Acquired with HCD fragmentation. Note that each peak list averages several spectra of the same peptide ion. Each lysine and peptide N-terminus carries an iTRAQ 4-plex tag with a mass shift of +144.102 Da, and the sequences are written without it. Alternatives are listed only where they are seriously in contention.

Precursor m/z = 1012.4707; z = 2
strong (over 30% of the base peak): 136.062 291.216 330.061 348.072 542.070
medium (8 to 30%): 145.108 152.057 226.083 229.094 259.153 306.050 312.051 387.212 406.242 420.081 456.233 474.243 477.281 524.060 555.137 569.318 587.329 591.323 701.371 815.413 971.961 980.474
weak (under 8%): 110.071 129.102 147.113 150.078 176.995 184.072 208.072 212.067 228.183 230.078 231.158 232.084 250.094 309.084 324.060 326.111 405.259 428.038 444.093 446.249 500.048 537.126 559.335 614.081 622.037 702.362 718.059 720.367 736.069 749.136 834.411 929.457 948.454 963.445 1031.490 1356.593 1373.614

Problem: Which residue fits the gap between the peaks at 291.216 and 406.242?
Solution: The spacing of 115.026 matches aspartate (D), whose residue mass is 115.027.

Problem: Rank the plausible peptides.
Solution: NQSINNNM[+15.9949]NNENADK
How sure: 0.99

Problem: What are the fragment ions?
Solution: 291.216 y1 | 474.243 b3 | 259.153 b1 | 456.233 b3-H2O | 387.212 b2 | 569.318 b4-H2O | 701.371 b5 | 591.323 y4 | 145.108 whole tag | 406.242 y2 | 477.281 y3 | 587.329 b4 | 980.474 p-CH4SO++ | 815.413 b6 | 720.367 y5 | 834.411 y6 | 948.454 y7 | 446.249 a3 | 1031.490 y8-CH4SO | 702.362 y5-H2O | 1373.614 y11-CH4SO | 559.335 a4 | 929.457 b7 | 231.158 a1

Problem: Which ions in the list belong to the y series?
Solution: y1, y2, y3, y4, y5, y6 and y7.

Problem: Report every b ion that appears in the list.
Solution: b1, b2, b3, b4, b5, b6 and b7.

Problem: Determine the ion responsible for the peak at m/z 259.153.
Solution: Ion b1 is the peak at m/z 259.153: the first residue (N), charge 1+.